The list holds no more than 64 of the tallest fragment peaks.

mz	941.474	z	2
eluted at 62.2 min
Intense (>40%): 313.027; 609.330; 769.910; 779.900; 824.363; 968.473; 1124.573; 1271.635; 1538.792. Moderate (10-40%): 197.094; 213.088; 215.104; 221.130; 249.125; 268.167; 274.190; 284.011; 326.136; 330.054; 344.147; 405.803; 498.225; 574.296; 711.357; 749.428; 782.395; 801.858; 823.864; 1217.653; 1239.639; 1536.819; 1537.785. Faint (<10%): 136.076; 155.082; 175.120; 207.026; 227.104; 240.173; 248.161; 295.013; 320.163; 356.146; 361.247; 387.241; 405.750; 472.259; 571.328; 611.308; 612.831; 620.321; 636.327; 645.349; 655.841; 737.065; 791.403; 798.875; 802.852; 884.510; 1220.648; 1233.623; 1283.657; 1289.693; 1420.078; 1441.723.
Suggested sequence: (ac)-ATEPGLFGVWAHNGEVR
Confidence: near certain
Mods: acetylation on the N-terminus
Elemental formula: C85H124N24O25
Calculated mass: 1880.9169 Da
Matched intensity: 47%
Backbone bonds with an ion: 12 of 16
Identified fragments:
internal PG	155.08
y1	175.12
b2-H2O	197.09
b2	215.10
internal EP	227.10
internal PGL	268.17
y2	274.19
b3-H2O	326.14
b3	344.15
internal PGLFG	472.26
b5	498.23
internal PGLFGV	571.33
y5	574.30
b6	611.31
y11++	636.33
y6	711.36
y14++	769.91
y7	782.40
y8	968.47
y10	1124.57
y11	1271.64
y13	1441.72
y14	1538.79

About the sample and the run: Organism: Homo sapiens. The digesting enzyme was trypsin. Fragment ions were generated by HCD.